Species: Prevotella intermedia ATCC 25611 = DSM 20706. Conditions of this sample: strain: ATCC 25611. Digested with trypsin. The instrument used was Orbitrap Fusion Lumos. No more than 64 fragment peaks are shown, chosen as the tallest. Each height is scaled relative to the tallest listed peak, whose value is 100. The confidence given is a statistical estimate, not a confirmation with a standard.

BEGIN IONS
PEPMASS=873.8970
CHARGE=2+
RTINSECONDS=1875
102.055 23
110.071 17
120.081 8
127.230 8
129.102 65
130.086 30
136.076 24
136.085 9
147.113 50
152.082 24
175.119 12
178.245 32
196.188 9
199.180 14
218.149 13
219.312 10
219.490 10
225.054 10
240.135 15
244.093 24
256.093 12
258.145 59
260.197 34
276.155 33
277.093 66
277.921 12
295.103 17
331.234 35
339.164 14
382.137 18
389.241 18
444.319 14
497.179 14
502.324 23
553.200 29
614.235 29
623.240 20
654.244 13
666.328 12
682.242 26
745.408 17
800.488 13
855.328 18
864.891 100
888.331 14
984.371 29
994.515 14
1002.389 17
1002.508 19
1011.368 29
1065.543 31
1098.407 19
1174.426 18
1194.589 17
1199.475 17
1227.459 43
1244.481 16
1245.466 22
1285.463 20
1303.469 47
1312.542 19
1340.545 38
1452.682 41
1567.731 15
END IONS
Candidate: GNES(fo)HEAEEYEIALK [uncertain]; (fo)-GNESHEAEEYEIALK [outside chance]
Marked peaks (top candidate):
102.055 → Imm-E
110.071 → Imm-H
129.102 → y1-H2O+
130.086 → y1-NH3+
136.076 → Imm-Y
147.113 → y1+
260.197 → y2+
331.234 → y3+
382.137 → internal-ES(fo)H
444.319 → y4+
497.179 → b9-H2O++
553.200 → b5+
654.244 → a6+
666.328 → y11++
682.242 → b6+
864.891 → precursor-H2O++
994.515 → y8+
1011.368 → b9+
1065.543 → y9+
1174.426 → b10+
1194.589 → y10+
1285.463 → b11-H2O+
1303.469 → b11+